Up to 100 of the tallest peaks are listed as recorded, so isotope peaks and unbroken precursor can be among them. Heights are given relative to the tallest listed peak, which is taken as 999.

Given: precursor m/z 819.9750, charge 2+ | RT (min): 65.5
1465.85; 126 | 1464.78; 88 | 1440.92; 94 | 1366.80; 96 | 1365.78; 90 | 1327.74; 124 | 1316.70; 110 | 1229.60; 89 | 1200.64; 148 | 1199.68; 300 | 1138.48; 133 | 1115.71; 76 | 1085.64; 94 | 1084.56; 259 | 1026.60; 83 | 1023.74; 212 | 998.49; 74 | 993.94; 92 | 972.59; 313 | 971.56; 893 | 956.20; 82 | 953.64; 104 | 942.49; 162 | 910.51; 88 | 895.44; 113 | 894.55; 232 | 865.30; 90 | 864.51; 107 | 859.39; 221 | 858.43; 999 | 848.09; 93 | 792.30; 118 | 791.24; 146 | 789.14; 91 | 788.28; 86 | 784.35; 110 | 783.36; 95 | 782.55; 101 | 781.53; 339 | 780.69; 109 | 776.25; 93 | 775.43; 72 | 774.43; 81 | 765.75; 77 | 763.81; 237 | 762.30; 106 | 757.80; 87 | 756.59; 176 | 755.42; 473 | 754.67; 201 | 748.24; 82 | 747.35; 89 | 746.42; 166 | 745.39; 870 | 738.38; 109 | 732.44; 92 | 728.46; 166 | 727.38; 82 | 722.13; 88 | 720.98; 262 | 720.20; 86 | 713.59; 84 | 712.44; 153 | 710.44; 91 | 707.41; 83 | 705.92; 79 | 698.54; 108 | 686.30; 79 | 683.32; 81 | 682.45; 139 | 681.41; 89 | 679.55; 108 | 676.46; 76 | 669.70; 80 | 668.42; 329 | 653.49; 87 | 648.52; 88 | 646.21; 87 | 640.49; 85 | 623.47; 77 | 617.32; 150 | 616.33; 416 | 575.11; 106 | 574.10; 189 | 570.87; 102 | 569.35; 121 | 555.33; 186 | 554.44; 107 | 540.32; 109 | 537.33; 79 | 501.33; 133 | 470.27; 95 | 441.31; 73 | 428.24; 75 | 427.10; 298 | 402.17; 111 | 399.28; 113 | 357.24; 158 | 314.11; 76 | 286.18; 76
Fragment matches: 501.33 y4 | 537.33 b5-H2O | 555.33 b5 | 616.33 y5 | 617.32 y5 M+1 | 640.49 a6 | 668.42 b6 | 720.98 y12²⁺ | 727.38 y6-H2O | 745.39 y6 | 746.42 y6 M+1 | 781.53 b7 | 782.55 b7 M+1 | 858.43 y7 | 859.39 y7 M+1 | 894.55 b8 | 895.44 b8 M+1 | 971.56 y8 | 972.59 y8 M+1 | 1023.74 b9 | 1084.56 y9 | 1085.64 y9 M+1 | 1199.68 y10 | 1200.64 y10 M+1 | 1327.74 y11 | 1365.78 b12 | 1366.80 b12 M+1 | 1440.92 y12 | 1464.78 b13
Possible identities:
#1 VVIQDIILEDNLVR 0.99
PTMs: none
Molecular formula: C73H127N19O23
Theoretical neutral mass: 1637.9352 Da
Mass error: +0.1 ppm
Explained intensity: 48%
Bonds covered: 11 of 13
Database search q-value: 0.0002
Observed mass: 1637.935 Da

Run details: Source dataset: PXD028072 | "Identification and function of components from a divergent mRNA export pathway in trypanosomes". Sample source (organism): Trypanosoma cruzi Dm28c. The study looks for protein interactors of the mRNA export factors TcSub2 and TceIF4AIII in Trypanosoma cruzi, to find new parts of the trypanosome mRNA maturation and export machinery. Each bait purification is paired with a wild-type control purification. Sample details: strain: Dm28c; genotype: wild type. Enzymatic digestion was performed using trypsin. Instrument = LTQ Orbitrap XL ETD. Fragment masses are of low resolution, good to about 0.5 m/z.